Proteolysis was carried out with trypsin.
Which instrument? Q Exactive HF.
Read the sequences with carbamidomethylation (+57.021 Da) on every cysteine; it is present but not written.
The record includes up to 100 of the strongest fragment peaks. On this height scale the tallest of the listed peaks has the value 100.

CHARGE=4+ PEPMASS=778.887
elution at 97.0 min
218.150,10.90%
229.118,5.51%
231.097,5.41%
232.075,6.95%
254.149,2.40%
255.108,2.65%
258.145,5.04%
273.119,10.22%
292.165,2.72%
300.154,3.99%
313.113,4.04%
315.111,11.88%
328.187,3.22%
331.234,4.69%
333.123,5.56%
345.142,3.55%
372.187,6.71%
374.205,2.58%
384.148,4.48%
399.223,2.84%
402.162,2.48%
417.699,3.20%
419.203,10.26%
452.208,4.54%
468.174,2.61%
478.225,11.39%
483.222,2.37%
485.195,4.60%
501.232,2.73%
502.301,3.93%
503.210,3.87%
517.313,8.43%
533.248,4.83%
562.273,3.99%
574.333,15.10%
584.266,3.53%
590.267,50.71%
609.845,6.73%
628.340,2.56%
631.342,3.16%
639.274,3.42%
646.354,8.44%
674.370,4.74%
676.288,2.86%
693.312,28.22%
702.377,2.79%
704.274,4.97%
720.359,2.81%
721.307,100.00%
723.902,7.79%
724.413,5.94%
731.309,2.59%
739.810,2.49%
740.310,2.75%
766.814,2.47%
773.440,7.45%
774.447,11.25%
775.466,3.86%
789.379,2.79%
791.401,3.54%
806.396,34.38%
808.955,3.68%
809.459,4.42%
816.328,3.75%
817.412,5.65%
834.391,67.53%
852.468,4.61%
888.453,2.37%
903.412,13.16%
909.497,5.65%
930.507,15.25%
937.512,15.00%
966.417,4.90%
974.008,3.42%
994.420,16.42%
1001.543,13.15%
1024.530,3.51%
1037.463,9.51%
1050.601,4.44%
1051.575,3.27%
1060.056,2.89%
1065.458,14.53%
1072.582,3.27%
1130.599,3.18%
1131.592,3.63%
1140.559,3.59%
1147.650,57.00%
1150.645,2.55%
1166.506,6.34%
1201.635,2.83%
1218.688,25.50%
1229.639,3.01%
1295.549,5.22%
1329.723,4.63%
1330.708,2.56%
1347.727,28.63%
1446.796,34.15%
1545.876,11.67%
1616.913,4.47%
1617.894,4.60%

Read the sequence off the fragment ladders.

The precursor appears at m/z 778.887 with charge 4+; its neutral mass is 3111.519 Da.

Beginning at water plus a proton (19.018), read the y ions from the C-terminus:
y2 218.150: +199.132 = a gap, perhaps A + K
y3 331.234: +113.084 = L/I
y4 517.313: +186.079 = W
y5 646.354: +129.041 = E
y6 774.447: +128.093 = K
y7 937.512: +163.065 = Y
y8 1050.601: +113.089 = L/I
y9 1147.650: +97.049 = P
y10 1218.688: +71.038 = A
y11 1347.727: +129.039 = E
y12 1446.796: +99.069 = V
y13 1545.876: +99.080 = V
y14 1616.913: +71.037 = A
Step from the last y ion to MH+: 1495.61 = an unread stretch

b ions read from the N-terminal end; the starting point is a proton (1.007):
b ion 419.203: +418.196 = an unread stretch
b ion 533.248: +114.045 = N
b ion 590.267: +57.019 = G
b ion 721.307: +131.040 = M
b ion 834.391: +113.084 = L/I
b ion 994.420: +160.029 = C(+57.02)
b ion 1065.458: +71.038 = A
b ion 1166.506: +101.048 = T
b ion 1295.549: +129.043 = E

From b 1295.549, y 1616.913 and the neutral mass: 201.07 = a gap, perhaps N + S

From these steps alone: [418.196 Da]NGMLCATE[201.07 Da]AVVEAPLYKEWL[199.132 Da]. L stands for leucine or isoleucine, which have the same mass.

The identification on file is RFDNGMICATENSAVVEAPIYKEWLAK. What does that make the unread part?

418.196 = RFD (calculated 418.196)
201.07 = NS (calculated 201.075)
199.132 = AK (calculated 199.132)
The peptide's calculated mass is 3111.516 Da.

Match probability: 99%
Annotated peaks:
ion	m/z
y_2	218.150
y_3	331.234
y_4	517.313
y_5	646.354
y_6	774.447
y_7	937.512
y_8	1050.601
y_9	1147.650
y_9^2+	574.333
y_10	1218.688
y_10^2+	609.845
y_11	1347.727
y_11^2+	674.370
y_12	1446.796
y_12^2+	723.902
y_13	1545.876
y_13^2+	773.440
y_14	1616.913
y_14^2+	808.955
y_15^2+	852.468
y_16^2+	909.497
y_17^2+	974.008
y_18^2+	1024.530
y_19^2+	1060.056
b_3	419.203
b_4	533.248
b_5	590.267
b_6	721.307
b_7	834.391
b_7^2+	417.699
b_8	994.420
b_9	1065.458
b_10	1166.506
b_11	1295.549
y_5-H2O	628.340
y_11-H2O	1329.723
y_11-NH3	1330.708
b_11-H2O^2+	639.274
b_13-H2O^2+	739.810
a_5	562.273
a_6	693.312
a_7	806.396
a_9	1037.463
int VE	229.118
int TE	231.097
int CA	232.075
int NSA-H2O	255.108
int KE	258.145
int NSA	273.119
int YK	292.165
int VEA	300.154
int CAT-H2O	315.111
int VVE	328.187
int CAT	333.123
int TEN	345.142
int NSAV	372.187
int PIY	374.205
int AVVE	399.223
int ENSA	402.162
int PIYK	502.301
int PIYKE	631.342
b_13-H2O^2+ iso1	740.310
y_14^2+ iso1	809.459